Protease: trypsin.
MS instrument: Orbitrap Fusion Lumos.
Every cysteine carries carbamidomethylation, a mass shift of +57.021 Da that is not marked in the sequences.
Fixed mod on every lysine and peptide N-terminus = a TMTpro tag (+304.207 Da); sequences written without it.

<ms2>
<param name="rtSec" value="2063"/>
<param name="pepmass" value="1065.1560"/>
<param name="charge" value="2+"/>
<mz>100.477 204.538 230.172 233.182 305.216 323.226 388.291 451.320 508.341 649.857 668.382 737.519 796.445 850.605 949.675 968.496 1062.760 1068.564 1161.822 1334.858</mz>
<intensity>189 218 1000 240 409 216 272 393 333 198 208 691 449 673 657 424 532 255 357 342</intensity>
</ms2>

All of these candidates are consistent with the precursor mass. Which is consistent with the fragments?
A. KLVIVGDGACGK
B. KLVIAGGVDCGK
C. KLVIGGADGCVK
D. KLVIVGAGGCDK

Answer: A, KLVIVGDGACGK. Matches among the b and y ions: 10 for A, 7 for B, 5 for C and 7 for D.

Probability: 99%
What each peak is:
* 737.519 = b1
* 850.605 = b2
* 949.675 = b3
* 1062.760 = b4
* 796.445 = y5
* 968.496 = y7
* 305.216 = whole tag
* 451.320 = y1
* 1161.822 = b5
* 508.341 = y2
* 668.382 = y3